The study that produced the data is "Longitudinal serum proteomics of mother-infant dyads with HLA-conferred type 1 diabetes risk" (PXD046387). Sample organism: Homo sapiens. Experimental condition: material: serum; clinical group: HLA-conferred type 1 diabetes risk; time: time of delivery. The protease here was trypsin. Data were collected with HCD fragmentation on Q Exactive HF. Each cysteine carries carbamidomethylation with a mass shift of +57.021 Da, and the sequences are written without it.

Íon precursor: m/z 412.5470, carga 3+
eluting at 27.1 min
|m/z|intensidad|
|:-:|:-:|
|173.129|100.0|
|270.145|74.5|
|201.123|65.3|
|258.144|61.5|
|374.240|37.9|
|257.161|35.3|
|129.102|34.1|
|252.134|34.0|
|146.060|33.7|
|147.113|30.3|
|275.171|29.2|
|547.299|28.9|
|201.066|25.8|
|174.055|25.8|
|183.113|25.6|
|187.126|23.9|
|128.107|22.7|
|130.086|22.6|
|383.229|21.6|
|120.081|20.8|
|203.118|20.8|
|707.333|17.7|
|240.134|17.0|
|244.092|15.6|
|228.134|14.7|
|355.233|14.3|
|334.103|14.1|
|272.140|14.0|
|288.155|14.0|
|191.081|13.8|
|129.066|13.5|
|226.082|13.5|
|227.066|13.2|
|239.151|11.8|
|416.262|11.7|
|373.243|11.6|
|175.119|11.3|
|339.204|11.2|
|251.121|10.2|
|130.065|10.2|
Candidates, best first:
#1 VTSIQDW[Dioxidation]VQK - highly likely
Chemical formula: C54H86N14O19
Monoisotopic mass: 1234.6194 Da
Explained intensity: 60%
Bond coverage: 6 of 9
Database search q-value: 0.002
Protein: Haptoglobin (HP, P00738)
Residues: 392-401
What each peak is:
  129.102 y1-H2O
  130.086 y1-NH3
  147.113 y1
  173.129 a2
  183.113 b2-H2O
  201.123 b2
  228.134 int(VQ)
  244.092 int(QD)
  257.161 y2-H2O
  258.144 y2-NH3
  270.145 b3-H2O
  275.171 y2
  288.155 b3
  334.103 int(DW[Dioxidation])
  374.240 y3
  383.229 b4-H2O
  707.333 y5